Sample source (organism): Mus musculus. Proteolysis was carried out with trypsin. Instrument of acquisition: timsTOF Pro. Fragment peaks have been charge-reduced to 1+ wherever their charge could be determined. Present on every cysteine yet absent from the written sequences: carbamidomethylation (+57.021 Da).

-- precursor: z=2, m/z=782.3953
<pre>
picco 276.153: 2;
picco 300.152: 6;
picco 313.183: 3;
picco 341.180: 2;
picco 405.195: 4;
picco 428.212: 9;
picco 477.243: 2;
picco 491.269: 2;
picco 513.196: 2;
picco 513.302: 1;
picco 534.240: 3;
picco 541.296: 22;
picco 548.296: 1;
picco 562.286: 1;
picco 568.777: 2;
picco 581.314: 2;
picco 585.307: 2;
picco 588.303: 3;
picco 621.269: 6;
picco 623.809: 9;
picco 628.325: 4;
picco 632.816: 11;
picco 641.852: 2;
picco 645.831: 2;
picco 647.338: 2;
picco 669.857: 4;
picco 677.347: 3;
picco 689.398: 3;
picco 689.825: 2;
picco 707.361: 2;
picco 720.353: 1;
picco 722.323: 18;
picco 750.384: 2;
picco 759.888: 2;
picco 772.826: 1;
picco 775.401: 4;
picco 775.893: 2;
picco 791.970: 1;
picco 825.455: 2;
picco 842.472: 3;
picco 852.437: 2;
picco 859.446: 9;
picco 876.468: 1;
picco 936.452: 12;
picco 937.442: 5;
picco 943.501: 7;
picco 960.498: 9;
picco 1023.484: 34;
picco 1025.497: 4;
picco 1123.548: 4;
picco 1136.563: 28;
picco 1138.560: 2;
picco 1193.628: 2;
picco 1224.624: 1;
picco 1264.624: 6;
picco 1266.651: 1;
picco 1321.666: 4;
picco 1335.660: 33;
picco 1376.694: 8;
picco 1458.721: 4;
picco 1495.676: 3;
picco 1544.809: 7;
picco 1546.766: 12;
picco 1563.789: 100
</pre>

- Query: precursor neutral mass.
  It comes to 1562.776 Da, via (m/z − 1.00728) × 2.

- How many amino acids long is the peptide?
  Peptide length = 13 residues.

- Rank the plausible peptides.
  1. DIAQLSK(hib)TSEEEK (prob. 90%)

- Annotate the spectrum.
  y2+ (276.153), b3+ (300.152), y3+ (405.195), b4+ (428.212), a5+ (513.302), y4+ (534.240), b5+ (541.296), y9++ (568.777), y5+ (621.269), y10-H2O++ (623.809), b6+ (628.325), y10++ (632.816), y6+ (722.323), b7+ (842.472), y7+ (936.452), b8+ (943.501), y8+ (1023.484), y9+ (1136.563), y10+ (1264.624), y11+ (1335.660)